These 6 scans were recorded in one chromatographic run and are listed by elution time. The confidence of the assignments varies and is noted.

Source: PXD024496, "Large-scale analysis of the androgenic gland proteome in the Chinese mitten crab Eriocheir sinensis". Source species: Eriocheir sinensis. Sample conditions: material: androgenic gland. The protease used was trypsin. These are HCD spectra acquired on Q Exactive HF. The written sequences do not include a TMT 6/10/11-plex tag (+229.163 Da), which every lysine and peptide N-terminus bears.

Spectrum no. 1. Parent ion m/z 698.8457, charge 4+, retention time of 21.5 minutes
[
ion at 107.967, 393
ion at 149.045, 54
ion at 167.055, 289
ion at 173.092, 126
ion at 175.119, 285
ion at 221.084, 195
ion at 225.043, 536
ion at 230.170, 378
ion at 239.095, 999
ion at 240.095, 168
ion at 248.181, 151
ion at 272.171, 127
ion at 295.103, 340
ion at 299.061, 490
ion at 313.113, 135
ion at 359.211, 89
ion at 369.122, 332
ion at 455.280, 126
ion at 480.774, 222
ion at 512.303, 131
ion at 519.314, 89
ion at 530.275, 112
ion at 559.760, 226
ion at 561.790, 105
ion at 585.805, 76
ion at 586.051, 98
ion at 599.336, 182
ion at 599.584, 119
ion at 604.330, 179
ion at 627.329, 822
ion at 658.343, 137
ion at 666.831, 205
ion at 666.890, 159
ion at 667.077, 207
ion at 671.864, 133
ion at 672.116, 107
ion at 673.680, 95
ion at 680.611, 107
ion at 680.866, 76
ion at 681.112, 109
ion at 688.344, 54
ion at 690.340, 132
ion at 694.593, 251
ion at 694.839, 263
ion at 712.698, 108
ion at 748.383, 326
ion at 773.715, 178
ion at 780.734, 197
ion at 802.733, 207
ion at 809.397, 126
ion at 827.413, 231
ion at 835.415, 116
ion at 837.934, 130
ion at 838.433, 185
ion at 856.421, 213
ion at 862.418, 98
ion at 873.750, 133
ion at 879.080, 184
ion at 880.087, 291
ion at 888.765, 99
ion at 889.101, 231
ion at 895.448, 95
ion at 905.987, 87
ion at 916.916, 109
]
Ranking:
1. DNAMDRADTLEQQN(deam)KEANNR, probability 0.45
2. DNAMDRADTLEQQ(deam)NKEANNR, probability 0.05
Localization is not certain.
Labelled peaks (first sequence): 175.119 (y1), 230.170 (cleaved tag), 480.774 (y6^2), 530.275 (b3), 559.760 (b8^2), 666.831 (b10^2), 694.593 (precursor-17^4), 694.839 (precursor-17^4 M+1), 773.715 (b16^3), 835.415 (b18^3), 837.934 (y12^2), 838.433 (y12^2 M+1), 895.448 (y13^2), 916.916 (b14^2)

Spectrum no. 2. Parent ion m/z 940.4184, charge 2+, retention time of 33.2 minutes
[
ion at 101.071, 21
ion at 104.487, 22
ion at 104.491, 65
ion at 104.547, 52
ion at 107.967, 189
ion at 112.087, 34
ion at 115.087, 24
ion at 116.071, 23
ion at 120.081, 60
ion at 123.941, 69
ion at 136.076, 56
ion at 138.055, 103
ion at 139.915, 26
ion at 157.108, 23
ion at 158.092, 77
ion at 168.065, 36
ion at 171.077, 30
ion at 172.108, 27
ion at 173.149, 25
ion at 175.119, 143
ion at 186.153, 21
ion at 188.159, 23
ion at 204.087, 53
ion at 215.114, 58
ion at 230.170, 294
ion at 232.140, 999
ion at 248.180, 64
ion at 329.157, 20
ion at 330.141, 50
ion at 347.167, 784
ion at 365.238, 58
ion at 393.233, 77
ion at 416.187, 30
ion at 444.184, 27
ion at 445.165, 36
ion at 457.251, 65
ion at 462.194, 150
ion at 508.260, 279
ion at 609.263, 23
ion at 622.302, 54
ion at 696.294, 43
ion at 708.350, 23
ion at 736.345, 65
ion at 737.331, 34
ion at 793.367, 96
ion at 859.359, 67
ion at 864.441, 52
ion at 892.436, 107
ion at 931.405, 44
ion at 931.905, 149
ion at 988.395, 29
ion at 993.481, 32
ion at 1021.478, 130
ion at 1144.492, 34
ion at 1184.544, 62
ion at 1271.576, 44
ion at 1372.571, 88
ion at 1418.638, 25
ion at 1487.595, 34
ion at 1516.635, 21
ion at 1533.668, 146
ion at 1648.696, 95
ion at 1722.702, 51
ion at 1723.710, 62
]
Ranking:
1. YDNNGVEYSFN(deam)DGR, probability 0.99
PTMs: deamidation on N11
Theoretical neutral mass: 1878.8223 Da
Precursor mass error: -0.0 ppm
Labelled peaks: 112.087 (Imm-R-17), 120.081 (Imm-F), 136.076 (Imm-Y), 157.108 (y1-18), 158.092 (y1-17), 175.119 (y1), 215.114 (y2-17), 230.170 (cleaved tag), 232.140 (y2), 329.157 (y3-18), 330.141 (y3-17), 347.167 (y3), 365.238 (a1), 393.233 (b1), 444.184 (y4-18), 445.165 (y4-17), 462.194 (y4), 508.260 (b2), 609.263 (y5), 622.302 (b3), 696.294 (y6), 708.350 (a4), 736.345 (b4), 793.367 (b5), 859.359 (y7), 864.441 (a6), 892.436 (b6), 931.405 (precursor-18^2), 931.905 (precursor-17^2), 988.395 (y8), 993.481 (a7), 1021.478 (b7), 1144.492 (y10), 1184.544 (b8), 1271.576 (b9), 1372.571 (y12), 1418.638 (b10), 1487.595 (y13), 1516.635 (b11-17), 1533.668 (b11), 1648.696 (b12)

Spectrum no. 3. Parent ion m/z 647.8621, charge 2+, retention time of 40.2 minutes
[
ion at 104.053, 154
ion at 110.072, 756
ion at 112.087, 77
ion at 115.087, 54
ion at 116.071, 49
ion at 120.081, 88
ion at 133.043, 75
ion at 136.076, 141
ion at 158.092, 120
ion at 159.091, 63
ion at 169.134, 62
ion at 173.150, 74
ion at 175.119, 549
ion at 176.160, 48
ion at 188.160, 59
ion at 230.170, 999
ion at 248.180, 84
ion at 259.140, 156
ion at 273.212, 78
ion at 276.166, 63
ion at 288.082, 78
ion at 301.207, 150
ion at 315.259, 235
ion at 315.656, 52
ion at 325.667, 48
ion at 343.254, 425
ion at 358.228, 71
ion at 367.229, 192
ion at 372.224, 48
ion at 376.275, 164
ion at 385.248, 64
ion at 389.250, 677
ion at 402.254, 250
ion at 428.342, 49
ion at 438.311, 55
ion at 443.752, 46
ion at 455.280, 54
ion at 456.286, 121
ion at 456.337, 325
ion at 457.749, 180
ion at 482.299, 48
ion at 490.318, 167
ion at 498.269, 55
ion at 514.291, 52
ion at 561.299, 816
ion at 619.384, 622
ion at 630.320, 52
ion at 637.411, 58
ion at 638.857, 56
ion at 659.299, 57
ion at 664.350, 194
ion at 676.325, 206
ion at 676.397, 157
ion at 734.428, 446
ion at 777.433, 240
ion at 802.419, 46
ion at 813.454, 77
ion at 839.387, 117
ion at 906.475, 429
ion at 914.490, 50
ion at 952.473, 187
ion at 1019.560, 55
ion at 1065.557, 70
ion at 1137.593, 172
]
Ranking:
1. LLYN(deam)GDLTR, probability 0.99
PTMs: deamidation on N4
Theoretical neutral mass: 1293.7132 Da
Precursor mass error: -2.7 ppm
Labelled peaks: 112.087 (Imm-R-17), 136.076 (Imm-Y), 158.092 (y1-17), 175.119 (y1), 230.170 (cleaved tag), 259.140 (y2-17), 276.166 (y2), 288.082 (internal-N(deam)GD), 315.259 (a1), 343.254 (b1), 372.224 (y3-17), 389.250 (y3), 428.342 (a2), 456.337 (b2), 561.299 (y5), 638.857 (precursor-18^2), 659.299 (y6-17), 676.325 (y6), 734.428 (b4), 839.387 (y7), 906.475 (b6), 952.473 (y8), 1019.560 (b7)

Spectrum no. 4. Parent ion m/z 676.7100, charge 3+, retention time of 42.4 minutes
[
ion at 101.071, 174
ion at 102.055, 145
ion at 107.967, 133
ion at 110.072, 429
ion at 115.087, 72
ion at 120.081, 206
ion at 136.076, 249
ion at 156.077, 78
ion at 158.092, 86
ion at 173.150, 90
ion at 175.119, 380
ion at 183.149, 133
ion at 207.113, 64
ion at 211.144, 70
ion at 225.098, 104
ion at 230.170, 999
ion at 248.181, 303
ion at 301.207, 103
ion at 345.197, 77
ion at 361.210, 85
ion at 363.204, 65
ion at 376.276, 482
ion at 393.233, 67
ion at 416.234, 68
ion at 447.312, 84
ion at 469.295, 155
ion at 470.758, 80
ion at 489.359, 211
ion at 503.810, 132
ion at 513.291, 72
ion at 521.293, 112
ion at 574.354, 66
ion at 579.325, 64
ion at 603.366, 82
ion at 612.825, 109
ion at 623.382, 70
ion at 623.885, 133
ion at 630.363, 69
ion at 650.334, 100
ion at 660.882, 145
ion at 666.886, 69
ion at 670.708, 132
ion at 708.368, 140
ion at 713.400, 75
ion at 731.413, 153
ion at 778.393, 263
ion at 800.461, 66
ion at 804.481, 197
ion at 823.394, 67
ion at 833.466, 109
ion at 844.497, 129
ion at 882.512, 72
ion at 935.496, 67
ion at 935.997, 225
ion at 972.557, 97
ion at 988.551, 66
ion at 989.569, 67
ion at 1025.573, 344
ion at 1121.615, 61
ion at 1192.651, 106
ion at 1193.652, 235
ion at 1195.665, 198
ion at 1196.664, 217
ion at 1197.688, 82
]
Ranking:
1. ADLTTLQN(deam)HEWIK, probability 0.90
PTMs: deamidation on N8
Theoretical neutral mass: 2027.1093 Da
Precursor mass error: -0.6 ppm
Labelled peaks: 101.071 (Imm-Q), 102.055 (Imm-E), 110.072 (Imm-H), 230.170 (cleaved tag), 301.207 (b1), 376.276 (y1), 416.234 (b2), 489.359 (y2), 612.825 (b9^2), 630.363 (b4), 670.708 (precursor-18^3), 713.400 (b5-18), 731.413 (b5), 804.481 (y4), 844.497 (b6), 972.557 (b7)

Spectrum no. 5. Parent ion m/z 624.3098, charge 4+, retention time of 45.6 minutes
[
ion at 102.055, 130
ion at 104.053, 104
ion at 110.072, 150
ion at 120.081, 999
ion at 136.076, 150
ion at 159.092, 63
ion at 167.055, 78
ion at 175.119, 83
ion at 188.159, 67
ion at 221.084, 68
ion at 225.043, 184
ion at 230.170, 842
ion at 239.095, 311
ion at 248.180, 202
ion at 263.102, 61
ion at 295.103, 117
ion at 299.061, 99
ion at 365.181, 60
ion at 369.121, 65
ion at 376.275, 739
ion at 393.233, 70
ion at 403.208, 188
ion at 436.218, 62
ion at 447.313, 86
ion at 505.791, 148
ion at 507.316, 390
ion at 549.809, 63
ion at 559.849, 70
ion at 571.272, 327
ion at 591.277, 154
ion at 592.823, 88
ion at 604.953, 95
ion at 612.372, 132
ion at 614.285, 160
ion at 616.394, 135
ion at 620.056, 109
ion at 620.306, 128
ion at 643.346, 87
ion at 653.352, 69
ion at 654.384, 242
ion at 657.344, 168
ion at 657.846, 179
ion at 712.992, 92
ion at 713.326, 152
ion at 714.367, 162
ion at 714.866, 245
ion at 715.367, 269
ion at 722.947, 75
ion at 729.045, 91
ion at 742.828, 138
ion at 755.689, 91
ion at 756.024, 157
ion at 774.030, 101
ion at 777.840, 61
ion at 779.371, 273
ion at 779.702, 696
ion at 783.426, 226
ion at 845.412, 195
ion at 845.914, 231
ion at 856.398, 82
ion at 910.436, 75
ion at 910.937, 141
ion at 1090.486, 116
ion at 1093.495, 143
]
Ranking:
1. YKMESSENFDEFMK plus a sodium ion in place of a proton (+21.982 Da), site not determined, probability 0.90
Labelled peaks: 102.055 (Imm-E), 104.053 (Imm-M), 120.081 (Imm-F), 136.076 (Imm-Y), 230.170 (cleaved tag), 376.275 (y1), 393.233 (b1), 403.208 (y4^2), 505.791 (b4^2), 507.316 (y2), 591.277 (y7^2), 592.823 (b6^2), 620.056 (precursor-17^4), 620.306 (precursor-17^4 M+1), 654.384 (y3), 657.344 (b7^2), 657.846 (b7^2 M+1), 714.367 (b8^2), 714.866 (b8^2 M+1), 715.367 (b8^2 M+2), 742.828 (y10^2), 845.412 (b10^2), 845.914 (b10^2 M+1)

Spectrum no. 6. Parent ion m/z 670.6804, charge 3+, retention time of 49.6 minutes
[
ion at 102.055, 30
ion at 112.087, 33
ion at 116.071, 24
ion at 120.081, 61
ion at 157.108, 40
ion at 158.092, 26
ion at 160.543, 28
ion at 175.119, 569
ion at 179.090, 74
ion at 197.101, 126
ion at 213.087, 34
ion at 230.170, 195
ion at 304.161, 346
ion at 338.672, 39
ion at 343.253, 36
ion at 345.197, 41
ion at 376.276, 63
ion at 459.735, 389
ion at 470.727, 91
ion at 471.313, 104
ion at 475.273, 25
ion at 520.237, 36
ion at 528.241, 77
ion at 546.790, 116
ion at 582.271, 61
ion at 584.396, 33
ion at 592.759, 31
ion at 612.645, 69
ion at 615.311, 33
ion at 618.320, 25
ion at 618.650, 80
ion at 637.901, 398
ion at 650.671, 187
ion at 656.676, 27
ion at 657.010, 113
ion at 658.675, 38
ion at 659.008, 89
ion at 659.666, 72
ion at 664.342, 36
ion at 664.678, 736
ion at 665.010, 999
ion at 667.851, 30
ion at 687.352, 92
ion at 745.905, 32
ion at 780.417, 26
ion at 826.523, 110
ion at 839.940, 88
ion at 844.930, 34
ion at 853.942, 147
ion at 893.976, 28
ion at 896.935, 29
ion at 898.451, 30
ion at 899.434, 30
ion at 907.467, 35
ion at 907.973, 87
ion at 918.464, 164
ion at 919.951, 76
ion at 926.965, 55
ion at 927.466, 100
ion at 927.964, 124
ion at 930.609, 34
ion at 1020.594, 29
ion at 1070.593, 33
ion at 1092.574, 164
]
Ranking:
1. IQLLEEDLERSEER with a sodium ion in place of a proton (+21.982 Da); the site is not settled, probability 0.90
Labelled peaks: 102.055 (Imm-E), 112.087 (Imm-R-17), 157.108 (y1-18), 158.092 (y1-17), 175.119 (y1), 230.170 (cleaved tag), 304.161 (y2), 338.672 (y5^2), 343.253 (b1), 459.735 (y7^2), 471.313 (b2), 520.237 (y4), 584.396 (b3), 592.759 (y9^2), 664.678 (precursor-18^3), 665.010 (precursor-17^3), 745.905 (b10^2), 780.417 (b11-18^2), 826.523 (b5), 844.930 (b12-18^2), 853.942 (b12^2), 918.464 (y7), 1092.574 (b7)